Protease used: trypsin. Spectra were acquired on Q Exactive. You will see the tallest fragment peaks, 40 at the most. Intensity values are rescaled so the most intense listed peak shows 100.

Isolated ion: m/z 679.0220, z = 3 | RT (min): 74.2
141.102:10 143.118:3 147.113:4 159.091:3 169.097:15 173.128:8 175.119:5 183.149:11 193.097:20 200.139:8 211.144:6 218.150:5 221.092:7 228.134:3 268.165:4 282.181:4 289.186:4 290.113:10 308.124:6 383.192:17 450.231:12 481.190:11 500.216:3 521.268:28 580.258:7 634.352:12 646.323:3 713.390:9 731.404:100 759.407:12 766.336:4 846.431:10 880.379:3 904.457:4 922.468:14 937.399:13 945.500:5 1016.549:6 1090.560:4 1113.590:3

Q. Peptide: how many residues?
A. Number of residues: 19.

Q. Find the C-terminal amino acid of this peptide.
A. It is arginine (R).

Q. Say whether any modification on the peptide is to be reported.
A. No modifications to list.

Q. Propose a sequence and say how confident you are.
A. KLSEMGIYPAVDPLASTSR [almost certain, 99%]

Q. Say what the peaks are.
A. internal PA-28 at 141.102; internal PA at 169.097; y1 at 175.119; internal PL-28 at 183.149; internal PL at 211.144; internal PAV at 268.165; internal PLA at 282.181; internal PAVD at 383.192; y4 at 450.231; y5 at 521.268; y6 at 634.352; b6 at 646.323; y7-18 at 713.390; y7 at 731.404; b7 at 759.407; y8 at 846.431; b8-18 at 904.457; b8 at 922.468; y9 at 945.500; b10 at 1090.560; y11 at 1113.590

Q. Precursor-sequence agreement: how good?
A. Theoretical m/z = 679.0225, thus error = -0.7 ppm.